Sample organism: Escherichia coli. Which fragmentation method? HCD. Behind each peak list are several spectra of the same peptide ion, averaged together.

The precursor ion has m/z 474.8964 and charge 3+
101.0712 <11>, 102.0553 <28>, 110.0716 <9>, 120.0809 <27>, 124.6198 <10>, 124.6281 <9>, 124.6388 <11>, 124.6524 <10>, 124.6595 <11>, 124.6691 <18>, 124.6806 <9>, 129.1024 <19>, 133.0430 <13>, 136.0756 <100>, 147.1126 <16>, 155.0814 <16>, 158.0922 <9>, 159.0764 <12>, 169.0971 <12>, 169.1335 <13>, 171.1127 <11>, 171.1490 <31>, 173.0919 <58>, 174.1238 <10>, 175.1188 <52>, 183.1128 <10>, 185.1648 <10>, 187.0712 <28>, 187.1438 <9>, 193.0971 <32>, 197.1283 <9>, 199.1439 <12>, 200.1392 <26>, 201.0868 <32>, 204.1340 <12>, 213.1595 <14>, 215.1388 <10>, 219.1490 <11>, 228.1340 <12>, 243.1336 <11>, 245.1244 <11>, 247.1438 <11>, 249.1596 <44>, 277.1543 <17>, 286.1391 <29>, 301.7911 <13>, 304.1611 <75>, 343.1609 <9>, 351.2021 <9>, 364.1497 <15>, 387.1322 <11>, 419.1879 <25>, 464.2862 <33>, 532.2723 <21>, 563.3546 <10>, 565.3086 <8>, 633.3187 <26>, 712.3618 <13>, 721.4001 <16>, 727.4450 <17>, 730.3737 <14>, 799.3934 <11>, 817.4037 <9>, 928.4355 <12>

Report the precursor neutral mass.
Neutral mass: 1421.667 Da; formula: (m/z − 1.00728) × 3.

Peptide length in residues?
It has 12 residues.

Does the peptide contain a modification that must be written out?
None to report.

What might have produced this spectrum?
AEYLESPTIDER
Probability correct: 99%

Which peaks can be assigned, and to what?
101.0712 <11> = unknown, 102.0553 <28> = imm. E, 110.0716 <9> = unknown, 120.0809 <27> = unknown, 124.6198 <10> = unknown, 124.6281 <9> = unknown, 124.6388 <11> = unknown, 124.6524 <10> = unknown, 124.6595 <11> = unknown, 124.6691 <18> = unknown, 124.6806 <9> = unknown, 129.1024 <19> = unknown, 133.0430 <13> = unknown, 136.0756 <100> = imm. Y, 147.1126 <16> = unknown, 155.0814 <16> = unknown, 158.0922 <9> = y1-NH3, 159.0764 <12> = unknown, 169.0971 <12> = unknown, 169.1335 <13> = unknown, 171.1127 <11> = unknown, 171.1490 <31> = unknown, 173.0919 <58> = a2, 174.1238 <10> = unknown, 175.1188 <52> = y1, 183.1128 <10> = unknown, 185.1648 <10> = unknown, 187.0712 <28> = unknown, 187.1438 <9> = unknown, 193.0971 <32> = unknown, 197.1283 <9> = unknown, 199.1439 <12> = unknown, 200.1392 <26> = unknown, 201.0868 <32> = b2, 204.1340 <12> = unknown, 213.1595 <14> = unknown, 215.1388 <10> = unknown, 219.1490 <11> = unknown, 228.1340 <12> = unknown, 243.1336 <11> = unknown, 245.1244 <11> = unknown, 247.1438 <11> = unknown, 249.1596 <44> = unknown, 277.1543 <17> = unknown, 286.1391 <29> = internal SPT, 301.7911 <13> = unknown, 304.1611 <75> = y2, 343.1609 <9> = unknown, 351.2021 <9> = unknown, 364.1497 <15> = b3, 387.1322 <11> = unknown, 419.1879 <25> = y3, 464.2862 <33> = unknown, 532.2723 <21> = y4, 563.3546 <10> = unknown, 565.3086 <8> = unknown, 633.3187 <26> = y5, 712.3618 <13> = y6-H2O, 721.4001 <16> = unknown, 727.4450 <17> = unknown, 730.3737 <14> = y6, 799.3934 <11> = y7-H2O, 817.4037 <9> = y7, 928.4355 <12> = y8-H2O

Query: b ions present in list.
b2 and b3.

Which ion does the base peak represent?
At m/z 136.0756 the ion is imm. Y, which denotes the immonium ion of tyrosine.

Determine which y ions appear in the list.
y1, y2, y3, y4, y5, y6 and y7.